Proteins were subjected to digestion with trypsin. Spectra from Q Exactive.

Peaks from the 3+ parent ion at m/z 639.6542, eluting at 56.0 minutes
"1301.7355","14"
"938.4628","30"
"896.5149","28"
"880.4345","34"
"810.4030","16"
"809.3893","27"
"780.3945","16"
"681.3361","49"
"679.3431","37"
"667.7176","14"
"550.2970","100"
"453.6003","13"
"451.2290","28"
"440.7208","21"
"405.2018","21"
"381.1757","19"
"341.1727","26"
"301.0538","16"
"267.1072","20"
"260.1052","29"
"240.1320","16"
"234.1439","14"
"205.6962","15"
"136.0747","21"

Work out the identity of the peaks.
234.1439	y2
381.1757	y3
679.3431	y6
780.3945	y7
938.4628	y9
267.1072	b2
451.2290	b4
550.2970	b5
681.3361	b6
341.1727	b6^2
809.3893	b7
405.2018	b7^2
880.4345	b8
440.7208	b8^2
260.1052	internal-MQ

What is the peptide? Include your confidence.
HEAIVMQAVSATGQLM[+15.9949]SK
Assignment confidence: 0.99
Also possible: none

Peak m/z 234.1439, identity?
The identity of the m/z 234.1439 peak is y2: the last 2 residues (SK), charge 1+.

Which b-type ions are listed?
b2, b4, b5, b6, b7 and b8.